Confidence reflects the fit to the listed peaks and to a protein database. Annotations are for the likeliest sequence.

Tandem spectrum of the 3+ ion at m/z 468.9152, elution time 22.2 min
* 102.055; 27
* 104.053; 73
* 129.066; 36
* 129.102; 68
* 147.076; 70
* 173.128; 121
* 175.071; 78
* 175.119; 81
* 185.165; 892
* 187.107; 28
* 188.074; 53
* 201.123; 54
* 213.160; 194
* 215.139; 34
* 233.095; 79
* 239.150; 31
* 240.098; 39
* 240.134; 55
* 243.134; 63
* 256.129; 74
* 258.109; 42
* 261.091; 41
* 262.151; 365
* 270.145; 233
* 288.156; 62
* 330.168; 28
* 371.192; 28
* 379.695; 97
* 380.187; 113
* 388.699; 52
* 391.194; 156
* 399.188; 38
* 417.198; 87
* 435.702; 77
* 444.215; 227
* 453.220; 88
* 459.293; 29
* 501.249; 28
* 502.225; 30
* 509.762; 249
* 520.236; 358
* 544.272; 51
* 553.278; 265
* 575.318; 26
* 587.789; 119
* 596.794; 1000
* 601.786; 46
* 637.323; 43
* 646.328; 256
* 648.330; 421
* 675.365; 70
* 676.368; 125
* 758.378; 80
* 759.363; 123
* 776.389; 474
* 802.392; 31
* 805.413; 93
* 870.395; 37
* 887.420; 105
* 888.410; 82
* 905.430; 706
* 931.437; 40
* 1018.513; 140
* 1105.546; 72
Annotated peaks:
immonium E: 102.055
int(SS-CO): 147.076
int(SI-CO): 173.128
int(SS): 175.071
y1: 175.119
a2: 185.165
int(VS): 187.107
int(SI): 201.123
b2: 213.160
int(IE-CO): 215.139
int(EQ-H2O): 240.098
int(IE): 243.134
int(EQ): 258.109
y2: 262.151
int(SSI-H2O): 270.145
int(SSI): 288.156
int(SIE): 330.168
int(IEQ): 371.192
y6-H2O 2+: 379.695
y6-NH3 2+: 380.187
y6 2+: 388.699
y3: 391.194
int(SSIE): 417.198
y7-H2O 2+: 444.215
y7 2+: 453.220
y8-NH3 2+: 501.249
y4-H2O: 502.225
y8 2+: 509.762
y4: 520.236
y9-H2O 2+: 544.272
y9 2+: 553.278
y10-H2O 2+: 587.789
y10 2+: 596.794
y11-H2O 2+: 637.323
y11 2+: 646.328
y5: 648.330
y6-H2O: 758.378
y6-NH3: 759.363
y6: 776.389
y7-H2O: 887.420
y7-NH3: 888.410
y7: 905.430
y8: 1018.513
y9: 1105.546
Rank 1: IVSSIEQKEESR (0.99)
Modifications: none
Molecular formula: C58H101N17O23
Matched intensity: 88%
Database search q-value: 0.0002
Observed mass: 1403.724 Da
Order taken from the database: none

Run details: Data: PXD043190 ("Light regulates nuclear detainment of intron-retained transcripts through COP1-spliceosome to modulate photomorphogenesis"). Source species: Arabidopsis thaliana. Sample details: genotype: DCS3 overexpression (HA tag); treatment: immunoprecipitation bait DCS3 (HA tag). The proteins underwent trypsin digestion. Fragment spectra were generated by HCD and measured on Orbitrap Fusion.